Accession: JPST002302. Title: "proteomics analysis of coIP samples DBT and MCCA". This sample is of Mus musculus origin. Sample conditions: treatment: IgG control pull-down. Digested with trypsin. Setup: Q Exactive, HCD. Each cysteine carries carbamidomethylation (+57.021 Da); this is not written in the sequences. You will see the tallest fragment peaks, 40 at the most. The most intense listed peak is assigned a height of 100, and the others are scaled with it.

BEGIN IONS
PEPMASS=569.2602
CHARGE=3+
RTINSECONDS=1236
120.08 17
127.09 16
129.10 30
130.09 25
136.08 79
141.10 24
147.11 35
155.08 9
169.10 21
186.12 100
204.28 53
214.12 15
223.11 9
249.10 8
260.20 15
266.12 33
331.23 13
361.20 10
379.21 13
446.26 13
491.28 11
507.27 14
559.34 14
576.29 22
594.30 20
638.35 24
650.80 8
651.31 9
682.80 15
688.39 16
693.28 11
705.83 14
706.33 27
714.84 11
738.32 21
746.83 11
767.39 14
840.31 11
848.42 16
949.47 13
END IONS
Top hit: NVQAEEM(ox)VEFSSGLK plus a sodium ion in place of a proton (+21.982 Da), site not determined - probable, 90%
Source protein: ATP synthase F(1) complex subunit alpha, mitochondrial (Atp5f1a, Q03265)
Protein positions: 89-103
Protein's organism: Mus musculus
Ion assignments:
120.08 F immonium
129.10 y1-H2O
130.09 y1-NH3
147.11 y1
186.12 a2
214.12 b2
260.20 y2
491.28 y5
638.35 y6
650.80 y12-CH4SO 2+
651.31 y12-CH4SO 2+ 13C
682.80 y12 2+
693.28 b6
714.84 y13-CH4SO 2+
738.32 y13-NH3 2+
746.83 y13 2+
767.39 y7
840.31 b7